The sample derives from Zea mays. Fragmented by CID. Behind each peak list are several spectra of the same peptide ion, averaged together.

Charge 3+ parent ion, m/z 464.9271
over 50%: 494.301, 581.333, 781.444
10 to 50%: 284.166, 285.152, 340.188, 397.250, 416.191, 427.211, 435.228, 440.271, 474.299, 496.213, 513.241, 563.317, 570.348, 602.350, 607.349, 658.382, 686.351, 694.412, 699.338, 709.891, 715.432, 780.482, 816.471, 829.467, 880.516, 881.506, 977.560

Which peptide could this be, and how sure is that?
VQGMPVSLSPLHK
Match confidence: high, 99%
Alternative assignments: none close

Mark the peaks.
y2 at 284.17, y3 at 397.25, y4 at 494.30, y5 at 581.33, y6 at 694.41, y7 at 781.44, y8 at 880.52, y9 at 977.56, b3 at 285.15, b4 at 416.19, b5 at 513.24, b7 at 699.34, y5-H2O at 563.32, b5-NH3 at 496.21, int(SPLH) at 435.23, y8 13C at 881.51